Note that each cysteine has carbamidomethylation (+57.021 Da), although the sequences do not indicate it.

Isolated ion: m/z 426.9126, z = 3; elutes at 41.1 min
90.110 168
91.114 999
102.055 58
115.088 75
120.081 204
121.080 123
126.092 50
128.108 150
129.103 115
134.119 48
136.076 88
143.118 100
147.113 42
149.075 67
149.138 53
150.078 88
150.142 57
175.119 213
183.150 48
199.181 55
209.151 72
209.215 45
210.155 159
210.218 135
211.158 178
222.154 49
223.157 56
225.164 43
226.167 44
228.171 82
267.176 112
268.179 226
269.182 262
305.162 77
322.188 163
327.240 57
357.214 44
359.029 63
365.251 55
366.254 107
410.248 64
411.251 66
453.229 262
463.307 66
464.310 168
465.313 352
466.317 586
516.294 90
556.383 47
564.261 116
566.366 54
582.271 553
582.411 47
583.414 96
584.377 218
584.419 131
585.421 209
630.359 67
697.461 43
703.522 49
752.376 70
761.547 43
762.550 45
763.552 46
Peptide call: KVVVTGIEMFR, firm
Mass error: -0.5 ppm
Share of listed intensity explained: 27%
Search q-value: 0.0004
Neutral mass: 1277.716 Da
Order not shown by the fragments: K1-V2, V4-T5
Interpreted peaks:
90.110 168 unassigned
91.114 999 unassigned
102.055 58 imm. E
115.088 75 unassigned
120.081 204 imm. F
121.080 123 unassigned
126.092 50 unassigned
128.108 150 unassigned
129.103 115 unassigned
134.119 48 unassigned
136.076 88 unassigned
143.118 100 unassigned
147.113 42 unassigned
149.075 67 unassigned
149.138 53 unassigned
150.078 88 unassigned
150.142 57 unassigned
175.119 213 y1
183.150 48 unassigned
199.181 55 unassigned
209.151 72 unassigned
209.215 45 unassigned
210.155 159 unassigned
210.218 135 unassigned
211.158 178 unassigned
222.154 49 unassigned
223.157 56 unassigned
225.164 43 unassigned
226.167 44 unassigned
228.171 82 b2
267.176 112 unassigned
268.179 226 unassigned
269.182 262 unassigned
305.162 77 y2-NH3
322.188 163 y2
327.240 57 b3
357.214 44 int(VVTG)
359.029 63 unassigned
365.251 55 unassigned
366.254 107 unassigned
410.248 64 unassigned
411.251 66 unassigned
453.229 262 y3
463.307 66 unassigned
464.310 168 unassigned
465.313 352 unassigned
466.317 586 unassigned
516.294 90 unassigned
556.383 47 a6
564.261 116 y4-H2O
566.366 54 b6-H2O
582.271 553 y4
582.411 47 unassigned
583.414 96 unassigned
584.377 218 b6
584.419 131 unassigned
585.421 209 unassigned
630.359 67 unassigned
697.461 43 b7
703.522 49 unassigned
752.376 70 y6
761.547 43 unassigned
762.550 45 unassigned
763.552 46 unassigned

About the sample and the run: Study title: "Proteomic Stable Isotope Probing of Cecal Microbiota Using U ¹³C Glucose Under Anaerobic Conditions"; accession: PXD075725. Proteins extracted from anaerobic cultures, FASP trypsin digestion (30 kDa filters), desalted; 1 µg peptides on XSelect CSH C18 nanoLC, 90 min gradient, Orbitrap Fusion DDA, HCD MS2 at 30,000 resolution, 5 m/z isolation window. Recorded for this sample: organism: mouse cecal microbiota; treatment: 100% U-13C glucose labelling; medium: deoxygenated M9 medium with 0.3 g/L sodium thioglycolate; setting: anaerobic incubation. Proteolysis was carried out with trypsin. These are HCD spectra acquired on Orbitrap Fusion Lumos.